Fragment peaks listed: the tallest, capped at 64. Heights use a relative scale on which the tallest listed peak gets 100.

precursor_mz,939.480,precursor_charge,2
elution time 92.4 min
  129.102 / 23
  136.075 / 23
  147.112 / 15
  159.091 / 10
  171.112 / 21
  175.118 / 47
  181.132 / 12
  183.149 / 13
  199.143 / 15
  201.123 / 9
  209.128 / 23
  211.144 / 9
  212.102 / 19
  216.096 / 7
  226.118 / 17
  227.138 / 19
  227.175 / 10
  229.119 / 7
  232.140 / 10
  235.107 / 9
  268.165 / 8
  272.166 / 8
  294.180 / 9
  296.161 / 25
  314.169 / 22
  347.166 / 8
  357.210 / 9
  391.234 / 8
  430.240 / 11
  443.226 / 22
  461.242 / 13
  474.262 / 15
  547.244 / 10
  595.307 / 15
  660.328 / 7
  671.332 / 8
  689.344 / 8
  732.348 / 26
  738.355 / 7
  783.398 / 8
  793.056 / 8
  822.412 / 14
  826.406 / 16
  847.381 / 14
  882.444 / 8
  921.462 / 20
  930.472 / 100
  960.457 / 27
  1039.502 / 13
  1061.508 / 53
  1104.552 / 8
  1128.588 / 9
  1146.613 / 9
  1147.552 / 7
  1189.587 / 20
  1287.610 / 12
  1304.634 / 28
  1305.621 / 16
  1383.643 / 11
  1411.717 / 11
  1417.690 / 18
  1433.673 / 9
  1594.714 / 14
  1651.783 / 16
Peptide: (ac)-IASFLDKTLDEEALDR (prob. 0.80)
Assignments:
- y1, 175.118
- y4, 474.262
- y6, 732.348
- y7, 847.381
- y8, 960.457
- y9, 1061.508
- y10, 1189.587
- y10++, 595.307
- y11, 1304.634
- y12, 1417.690
- y14, 1651.783
- y14++, 826.406
- b2, 227.138
- b3, 314.169
- b4, 461.242
- b6, 689.344
- b10, 1146.613
- b13++, 738.355
- y11-NH3, 1287.610
- b2-H2O, 209.128
- b3-H2O, 296.161
- b4-H2O, 443.226
- b6-H2O, 671.332
- b10-H2O, 1128.588
- a2, 199.143
- parent-H2O++, 930.472
- int LD-CO, 201.123
- int LD, 229.119
- int SF, 235.107
- int LDK, 357.210

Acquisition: The sample is from Mus musculus. Conditions of this sample: strain: C57BL/6; material: jejunum enterocytes. The digesting enzyme was trypsin. The spectra were recorded with HCD fragmentation.